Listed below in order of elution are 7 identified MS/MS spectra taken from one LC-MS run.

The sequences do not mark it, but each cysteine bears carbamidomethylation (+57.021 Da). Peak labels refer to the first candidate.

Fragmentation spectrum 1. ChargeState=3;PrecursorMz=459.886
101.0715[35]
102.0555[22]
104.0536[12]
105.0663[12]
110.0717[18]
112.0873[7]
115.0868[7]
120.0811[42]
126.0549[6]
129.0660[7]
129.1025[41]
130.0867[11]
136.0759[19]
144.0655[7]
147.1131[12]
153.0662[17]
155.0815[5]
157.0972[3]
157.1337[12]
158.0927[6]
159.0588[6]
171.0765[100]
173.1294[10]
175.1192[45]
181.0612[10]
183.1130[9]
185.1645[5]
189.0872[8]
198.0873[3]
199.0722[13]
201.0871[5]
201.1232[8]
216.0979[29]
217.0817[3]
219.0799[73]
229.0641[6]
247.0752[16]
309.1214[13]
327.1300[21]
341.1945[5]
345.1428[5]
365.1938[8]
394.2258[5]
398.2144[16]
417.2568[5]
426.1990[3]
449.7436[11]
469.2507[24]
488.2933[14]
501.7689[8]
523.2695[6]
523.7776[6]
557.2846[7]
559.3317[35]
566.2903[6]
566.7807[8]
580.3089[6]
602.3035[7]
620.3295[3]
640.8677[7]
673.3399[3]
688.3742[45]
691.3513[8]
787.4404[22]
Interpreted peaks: 175.12 y1 +R, 417.26 y3 +NK, 488.29 y4 +A, 559.33 y5 +A, 688.37 y6 +E, 787.44 y7 +V, 394.23 y7^2, 501.77 y9^2 +SQ, 566.29 y10^2 +E, 247.08 b2 +DM, 158.09 y1-NH3, 449.74 y8-NH3^2, 557.28 y10-H2O^2, 229.06 b2-H2O, 219.08 a2, 327.13 int(ESQ-H2O), 345.14 int(ESQ), 101.07 imm Q, 102.06 imm E, 104.05 imm M, 112.09 imm R-NH3
Ranked matches:
* DMESQVEAANKR, 99%
PTMs: none; Molecular formula: C54H92N18O22S; Monoisotopic mass: 1376.6354 Da; Matched intensity: 42%

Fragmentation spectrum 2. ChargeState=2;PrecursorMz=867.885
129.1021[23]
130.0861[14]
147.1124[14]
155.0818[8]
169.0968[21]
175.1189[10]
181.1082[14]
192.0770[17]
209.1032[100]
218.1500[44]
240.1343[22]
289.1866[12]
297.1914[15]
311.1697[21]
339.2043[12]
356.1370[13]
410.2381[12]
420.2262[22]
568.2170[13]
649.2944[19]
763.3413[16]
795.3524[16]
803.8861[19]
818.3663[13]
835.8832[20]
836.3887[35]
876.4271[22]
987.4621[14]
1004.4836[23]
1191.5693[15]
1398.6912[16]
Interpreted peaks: 147.11 y1 +K, 218.15 y2 +A, 289.19 y3 +A, 420.23 y4 +M, 649.29 y7 +GGD, 763.34 y8 +N, 876.43 y9 +I, 1004.48 y10 +Q, 209.10 b2 +AH, 356.14 b3 +M[Oxidation], 129.10 y1-H2O, 130.09 y1-NH3, 987.46 y10-NH3, 568.22 b5-CH4SO, 181.11 a2, 835.88 p-CH4SO^2, 836.39 p-CH4SO^2 13C
Ranked matches:
* AHM[Oxidation]M[Oxidation]EVQINGGDMAAK, 99%
PTMs: oxidation on M3 and oxidation on M4; Molecular formula: C69H115N21O25S3; Monoisotopic mass: 1733.7535 Da; Matched intensity: 66%

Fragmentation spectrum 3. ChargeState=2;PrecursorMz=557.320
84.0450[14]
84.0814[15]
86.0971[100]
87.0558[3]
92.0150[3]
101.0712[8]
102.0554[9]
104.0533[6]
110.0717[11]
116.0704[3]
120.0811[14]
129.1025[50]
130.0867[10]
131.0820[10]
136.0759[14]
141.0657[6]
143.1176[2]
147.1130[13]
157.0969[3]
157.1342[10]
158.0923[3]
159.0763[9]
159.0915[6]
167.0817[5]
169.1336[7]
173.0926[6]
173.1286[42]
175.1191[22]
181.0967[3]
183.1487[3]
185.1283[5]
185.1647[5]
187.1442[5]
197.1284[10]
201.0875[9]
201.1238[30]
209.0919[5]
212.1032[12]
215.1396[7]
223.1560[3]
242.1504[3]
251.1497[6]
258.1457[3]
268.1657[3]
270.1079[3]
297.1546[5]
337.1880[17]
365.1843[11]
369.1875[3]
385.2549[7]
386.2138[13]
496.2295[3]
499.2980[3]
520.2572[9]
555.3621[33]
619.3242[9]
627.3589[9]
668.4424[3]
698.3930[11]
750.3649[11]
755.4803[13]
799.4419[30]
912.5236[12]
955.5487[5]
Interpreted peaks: 175.12 y1 +R, 555.36 y5, 668.44 y6 +L, 755.48 y7 +S, 955.55 y9 +AE, 159.08 b2 +AS, 158.09 y1-NH3, 141.07 b2-H2O, 212.10 b3-H2O, 131.08 a2, 268.17 int(PVA), 84.05 imm E-H2O, 86.10 imm L/I, 102.06 imm E
Ranked matches:
* ASAESLPVALR, 99%
PTMs: none; Molecular formula: C48H84N14O16; Monoisotopic mass: 1112.6190 Da; Matched intensity: 33%

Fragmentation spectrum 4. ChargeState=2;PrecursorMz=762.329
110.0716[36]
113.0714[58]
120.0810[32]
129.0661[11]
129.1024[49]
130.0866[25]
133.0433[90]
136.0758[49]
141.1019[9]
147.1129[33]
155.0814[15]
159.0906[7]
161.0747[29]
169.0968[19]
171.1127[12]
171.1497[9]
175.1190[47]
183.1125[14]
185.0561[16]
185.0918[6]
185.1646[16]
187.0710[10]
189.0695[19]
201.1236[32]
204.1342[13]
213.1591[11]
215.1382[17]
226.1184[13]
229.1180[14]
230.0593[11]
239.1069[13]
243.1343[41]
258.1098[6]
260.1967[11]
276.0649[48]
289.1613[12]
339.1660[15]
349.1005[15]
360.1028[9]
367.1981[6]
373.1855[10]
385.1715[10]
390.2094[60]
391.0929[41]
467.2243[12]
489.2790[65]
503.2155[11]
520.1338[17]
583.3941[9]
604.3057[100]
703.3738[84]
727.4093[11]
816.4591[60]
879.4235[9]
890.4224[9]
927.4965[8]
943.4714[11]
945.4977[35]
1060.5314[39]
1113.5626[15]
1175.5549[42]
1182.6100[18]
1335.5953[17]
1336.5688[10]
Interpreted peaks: 175.12 y1 +R, 289.16 y2 +N, 390.21 y3 +T, 489.28 y4 +V, 604.31 y5 +D, 703.37 y6 +V, 816.46 y7 +L, 945.50 y8 +E, 1060.53 y9 +D, 1175.55 y10 +D, 1335.60 y11 +C, 189.07 b2 +GM, 349.10 b3 +C, 373.19 y3-NH3, 927.50 y8-H2O, 161.07 a2, 183.11 int(VT-H2O), 185.16 int(LV-CO), 201.12 int(VT), 213.16 int(LV), 215.14 int(EL-CO), 243.13 int(EL), 276.06 int(CD), 360.10 int(DDE), 391.09 int(CDD), 520.13 int(CDDE), 133.04 imm C(cam)
Ranked matches:
* GMCDDELVDVTNR, 99%
PTMs: only the fixed ones; Molecular formula: C59H98N18O25S2; Monoisotopic mass: 1522.6392 Da; Matched intensity: 61%

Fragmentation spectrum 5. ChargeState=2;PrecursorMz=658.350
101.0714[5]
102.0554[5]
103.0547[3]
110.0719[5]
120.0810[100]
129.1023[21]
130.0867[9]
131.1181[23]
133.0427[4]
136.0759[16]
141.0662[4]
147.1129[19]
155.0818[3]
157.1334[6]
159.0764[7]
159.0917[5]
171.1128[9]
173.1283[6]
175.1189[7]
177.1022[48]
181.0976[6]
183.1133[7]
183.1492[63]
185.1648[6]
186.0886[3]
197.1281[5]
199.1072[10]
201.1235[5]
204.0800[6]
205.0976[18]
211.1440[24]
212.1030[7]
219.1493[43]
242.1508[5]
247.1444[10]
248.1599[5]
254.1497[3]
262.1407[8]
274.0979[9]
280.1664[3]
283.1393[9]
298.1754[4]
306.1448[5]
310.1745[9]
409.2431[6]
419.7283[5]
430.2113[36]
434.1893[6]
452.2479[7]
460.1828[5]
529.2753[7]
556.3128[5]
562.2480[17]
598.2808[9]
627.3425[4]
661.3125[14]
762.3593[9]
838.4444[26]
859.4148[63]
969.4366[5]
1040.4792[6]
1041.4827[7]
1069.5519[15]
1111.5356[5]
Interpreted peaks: 147.11 y1 +K, 262.14 y2 +D, 434.19 y4 +GD, 562.25 y6 +GA, 661.31 y7 +V, 762.36 y8 +T, 859.41 y9 +P, 430.21 y9^2, 1069.55 y11 +PL, 247.14 b2 +FV, 129.10 y1-H2O, 130.09 y1-NH3, 219.15 a2, 171.11 int(PT-CO), 173.13 int(TV-CO), 181.10 int(PT-H2O), 183.11 int(TV-H2O), 183.15 int(PL-CO), 186.09 int(GAG), 197.13 int(VP), 199.11 int(PT), 201.12 int(TV), 211.14 int(PL), 280.17 int(PTV-H2O), 298.18 int(PTV), 120.08 imm F
Ranked matches:
* FVPLPTVGAGDDK, 99%
PTMs: none; Molecular formula: C60H94N14O19; Monoisotopic mass: 1314.6820 Da; Matched intensity: 62%
Further peaks fit a co-eluting peptide: GFTGDPNAFVYK/2 at m/z 658.32, with 205.10 b2, 306.14 b3, 310.17 y2, 409.24 y3, 556.31 y4, 838.44 y7, 1111.54 y10

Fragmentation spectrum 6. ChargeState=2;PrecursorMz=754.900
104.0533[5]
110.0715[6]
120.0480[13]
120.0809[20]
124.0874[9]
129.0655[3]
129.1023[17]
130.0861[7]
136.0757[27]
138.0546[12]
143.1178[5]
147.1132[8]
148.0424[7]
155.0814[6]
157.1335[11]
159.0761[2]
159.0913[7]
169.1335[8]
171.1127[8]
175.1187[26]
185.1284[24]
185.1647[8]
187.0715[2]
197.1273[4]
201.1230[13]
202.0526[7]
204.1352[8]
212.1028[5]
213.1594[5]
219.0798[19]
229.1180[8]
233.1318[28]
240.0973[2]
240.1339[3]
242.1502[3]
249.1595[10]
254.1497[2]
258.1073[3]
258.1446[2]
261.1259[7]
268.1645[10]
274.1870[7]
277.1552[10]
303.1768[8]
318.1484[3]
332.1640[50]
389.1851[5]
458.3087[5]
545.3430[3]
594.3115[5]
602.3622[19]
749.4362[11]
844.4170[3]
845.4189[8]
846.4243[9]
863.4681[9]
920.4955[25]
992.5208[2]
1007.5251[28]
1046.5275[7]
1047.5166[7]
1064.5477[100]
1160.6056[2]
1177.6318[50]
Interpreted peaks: 175.12 y1 +R, 274.19 y2 +V, 458.31 y4 +AL, 545.34 y5 +S, 602.36 y6 +G, 749.44 y7 +F, 863.47 y8 +N, 920.50 y9 +G, 1007.53 y10 +S, 1064.55 y11 +G, 1177.63 y12 +I, 185.13 b2 +IA, 332.16 b3 +M[Oxidation], 1047.52 y11-NH3, 1160.61 y12-NH3, 268.16 b3-CH4SO, 157.13 a2, 143.12 int(IG-CO), 159.08 int(SA), 171.11 int(IG), 185.16 int(LV-CO), 213.16 int(LV), 219.08 int(AM[Oxidation]), 233.13 int(M[Oxidation]I-CO), 240.13 int(IGS-H2O), 258.14 int(IGS), 261.13 int(M[Oxidation]I), 318.15 int(M[Oxidation]IG), 389.19 int(AM[Oxidation]IG), 104.05 imm M, 120.08 imm F
Ranked matches:
* IAM[Oxidation]IGSGNFGSALVR, 99%
PTMs: oxidation on M3; Molecular formula: C65H109N19O20S; Monoisotopic mass: 1507.7817 Da; Matched intensity: 67%

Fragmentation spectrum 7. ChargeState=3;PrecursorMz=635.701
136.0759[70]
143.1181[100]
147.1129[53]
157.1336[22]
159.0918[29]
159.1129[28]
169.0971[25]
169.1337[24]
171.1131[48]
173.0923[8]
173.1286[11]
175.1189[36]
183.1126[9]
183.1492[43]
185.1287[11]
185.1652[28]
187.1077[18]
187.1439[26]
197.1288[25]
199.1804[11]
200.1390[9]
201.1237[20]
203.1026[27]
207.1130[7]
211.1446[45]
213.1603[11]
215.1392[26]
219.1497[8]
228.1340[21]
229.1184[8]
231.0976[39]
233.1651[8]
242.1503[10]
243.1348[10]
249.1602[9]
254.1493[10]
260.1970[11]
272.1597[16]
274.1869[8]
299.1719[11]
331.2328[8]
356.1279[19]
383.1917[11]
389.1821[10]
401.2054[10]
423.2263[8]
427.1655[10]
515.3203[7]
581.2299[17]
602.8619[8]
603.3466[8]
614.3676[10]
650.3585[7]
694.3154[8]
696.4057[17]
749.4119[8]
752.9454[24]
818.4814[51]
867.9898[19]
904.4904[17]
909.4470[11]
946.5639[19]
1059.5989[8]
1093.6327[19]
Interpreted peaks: 147.11 y1 +K, 260.20 y2 +L, 331.23 y3 +A, 818.48 y7, 946.56 y8 +K, 1093.63 y9 +F, 696.41 y12^2 +GLQ, 752.95 y13^2 +L, 867.99 y15^2 +TE, 171.11 b2 +AV, 272.16 b3 +T, 401.21 b4 +E, 254.15 b3-H2O, 383.19 b4-H2O, 143.12 a2, 299.17 int(GLQ), 389.18 int(PYQ), 136.08 imm Y
Ranked matches:
* AVTELGLQFKPYQVALK, 99%
PTMs: none; Molecular formula: C90H145N21O24; Monoisotopic mass: 1904.0771 Da; Matched intensity: 40%

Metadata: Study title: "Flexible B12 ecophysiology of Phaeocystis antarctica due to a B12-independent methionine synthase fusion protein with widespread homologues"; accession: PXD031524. The sample is from Phaeocystis antarctica. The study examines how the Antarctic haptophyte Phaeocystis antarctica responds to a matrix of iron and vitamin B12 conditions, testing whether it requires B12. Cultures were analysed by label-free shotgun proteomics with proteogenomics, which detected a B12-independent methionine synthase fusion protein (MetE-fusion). The enzyme used for digestion was trypsin. Measured on Q Exactive.